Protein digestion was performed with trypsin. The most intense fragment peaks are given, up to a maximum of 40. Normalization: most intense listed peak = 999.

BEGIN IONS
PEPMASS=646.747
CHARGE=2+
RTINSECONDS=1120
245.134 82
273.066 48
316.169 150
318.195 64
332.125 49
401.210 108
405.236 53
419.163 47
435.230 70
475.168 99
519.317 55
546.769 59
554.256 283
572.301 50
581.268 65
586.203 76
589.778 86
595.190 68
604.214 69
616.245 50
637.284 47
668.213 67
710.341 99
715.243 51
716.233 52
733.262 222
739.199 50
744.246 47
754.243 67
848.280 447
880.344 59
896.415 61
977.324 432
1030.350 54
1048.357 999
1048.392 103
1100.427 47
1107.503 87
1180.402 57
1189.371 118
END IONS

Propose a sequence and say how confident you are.
LMAEDEEGY[Phospho]R, confident, 99%

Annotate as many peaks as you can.
  245.134 b2
  316.169 b3
  332.125 internal MAE
  475.168 y3
  586.203 y4-H2O
  604.214 y4
  715.243 y5-H2O
  716.233 y5-NH3
  733.262 y5
  848.280 y6
  977.324 y7
  1030.350 y8-H2O
  1048.357 y8

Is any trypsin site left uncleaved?
It has none.

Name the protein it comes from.
SWI/SNF-related matrix-associated actin-dependent regulator of chromatin subfamily A member 2 (SMARCA2, P51531), residues 506 to 515 (shared; other genes: 1).

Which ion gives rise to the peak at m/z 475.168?
Peak m/z 475.168 -> y3: the last 3 residues (GYR), charge 1+.